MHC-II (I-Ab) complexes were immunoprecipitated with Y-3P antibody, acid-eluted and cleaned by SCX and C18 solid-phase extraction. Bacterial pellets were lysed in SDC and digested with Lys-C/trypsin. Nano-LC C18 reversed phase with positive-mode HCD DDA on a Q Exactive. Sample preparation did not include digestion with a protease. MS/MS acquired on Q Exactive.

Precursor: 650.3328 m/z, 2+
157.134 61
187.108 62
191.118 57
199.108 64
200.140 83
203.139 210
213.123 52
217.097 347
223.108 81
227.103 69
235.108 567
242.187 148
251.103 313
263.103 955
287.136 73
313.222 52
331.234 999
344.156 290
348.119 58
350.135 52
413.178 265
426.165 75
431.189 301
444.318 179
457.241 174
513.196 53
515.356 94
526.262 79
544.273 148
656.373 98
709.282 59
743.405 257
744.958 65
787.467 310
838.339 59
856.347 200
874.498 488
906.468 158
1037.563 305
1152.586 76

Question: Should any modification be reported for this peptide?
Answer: None.

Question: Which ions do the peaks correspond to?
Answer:
203.139	y2
331.234	y3
444.318	y4
515.356	y5
787.467	y8
874.498	y9
1037.563	y10
1152.586	y11
263.103	b2
426.165	b3
513.196	b4
856.347	b8
313.222	y3-H2O
838.339	b8-H2O
235.108	a2
200.140	internal KA
223.108	internal YS-CO
242.187	internal IK
251.103	internal YS
287.136	internal SQA
344.156	internal GSQA

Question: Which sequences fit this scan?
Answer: FDYSGSQAIKAL
Probability: 99%